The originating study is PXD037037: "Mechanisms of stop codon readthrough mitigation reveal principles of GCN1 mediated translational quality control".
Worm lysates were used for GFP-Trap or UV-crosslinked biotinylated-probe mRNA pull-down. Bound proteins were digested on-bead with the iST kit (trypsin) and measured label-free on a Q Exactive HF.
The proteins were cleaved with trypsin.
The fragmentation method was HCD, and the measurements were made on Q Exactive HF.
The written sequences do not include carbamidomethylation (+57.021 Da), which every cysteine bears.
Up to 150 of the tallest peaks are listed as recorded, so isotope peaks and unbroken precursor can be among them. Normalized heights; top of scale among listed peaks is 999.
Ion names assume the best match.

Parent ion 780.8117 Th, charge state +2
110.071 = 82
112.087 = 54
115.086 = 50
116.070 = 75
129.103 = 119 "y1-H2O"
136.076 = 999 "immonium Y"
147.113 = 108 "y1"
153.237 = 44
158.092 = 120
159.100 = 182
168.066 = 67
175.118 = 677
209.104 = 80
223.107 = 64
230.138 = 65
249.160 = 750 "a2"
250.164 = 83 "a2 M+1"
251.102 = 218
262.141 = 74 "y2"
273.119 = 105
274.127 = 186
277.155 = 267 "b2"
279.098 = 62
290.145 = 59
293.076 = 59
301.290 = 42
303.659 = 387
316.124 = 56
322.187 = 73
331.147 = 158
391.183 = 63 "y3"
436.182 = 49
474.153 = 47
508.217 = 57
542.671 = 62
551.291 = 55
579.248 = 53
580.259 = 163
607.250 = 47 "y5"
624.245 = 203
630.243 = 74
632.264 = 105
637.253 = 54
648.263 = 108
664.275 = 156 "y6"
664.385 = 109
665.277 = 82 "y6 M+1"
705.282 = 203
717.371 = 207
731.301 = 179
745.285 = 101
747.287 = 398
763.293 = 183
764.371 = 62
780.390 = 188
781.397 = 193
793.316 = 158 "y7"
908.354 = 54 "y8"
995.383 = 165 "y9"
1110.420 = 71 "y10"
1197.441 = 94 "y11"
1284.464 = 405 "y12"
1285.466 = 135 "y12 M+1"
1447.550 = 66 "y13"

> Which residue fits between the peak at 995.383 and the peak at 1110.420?
The match is aspartate (D): gap 115.037, residue mass 115.027.

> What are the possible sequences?
IYSSDSDEGSEEDK
Probability correct: 99%
Runners-up: none

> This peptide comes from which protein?
RNA polymerase-associated protein LEO1 (LEO1, Q8WVC0, Homo sapiens), residues 605 to 618.

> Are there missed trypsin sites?
Missed cleavages: none.

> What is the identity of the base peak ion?
The identity of the m/z 136.076 peak is immonium Y: the immonium ion of tyrosine.

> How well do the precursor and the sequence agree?
We calculate m/z 780.8128, so the error is -1.4 ppm.